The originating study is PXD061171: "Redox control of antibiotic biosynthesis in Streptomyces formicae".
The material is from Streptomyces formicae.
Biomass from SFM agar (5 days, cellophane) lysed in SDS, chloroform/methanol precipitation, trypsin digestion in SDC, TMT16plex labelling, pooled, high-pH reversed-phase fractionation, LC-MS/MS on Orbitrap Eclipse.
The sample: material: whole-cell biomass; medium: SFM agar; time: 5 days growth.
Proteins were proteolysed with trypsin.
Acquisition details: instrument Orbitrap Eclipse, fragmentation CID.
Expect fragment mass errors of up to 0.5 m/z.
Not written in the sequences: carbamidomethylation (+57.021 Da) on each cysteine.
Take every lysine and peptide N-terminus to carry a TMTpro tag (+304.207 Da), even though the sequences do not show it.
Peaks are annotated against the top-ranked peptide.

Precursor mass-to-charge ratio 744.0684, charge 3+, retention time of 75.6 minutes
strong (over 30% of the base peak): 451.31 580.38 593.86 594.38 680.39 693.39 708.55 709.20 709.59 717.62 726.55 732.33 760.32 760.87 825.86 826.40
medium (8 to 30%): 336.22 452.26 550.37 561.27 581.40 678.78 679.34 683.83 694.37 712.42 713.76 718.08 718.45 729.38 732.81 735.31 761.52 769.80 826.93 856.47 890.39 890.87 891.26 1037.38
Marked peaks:
b12++	826.40
y2	580.38
y1	451.31
b11-H2O++	760.32
y3	693.39
b8++	593.86
b13++	890.87
y2 iso1	581.40
y1 iso1	452.26
y3 iso1	694.37
y4	856.47
b11++	769.80
Best candidate: AIAYEGNYSTYLEK
Confidence: probable, 90%
Formula: C90[13C]14H158N18[15N]4O31; Matched intensity: 36%; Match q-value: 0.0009; Species: Streptomyces formicae; Stretches of unproven order: A1-Y8, S9-T10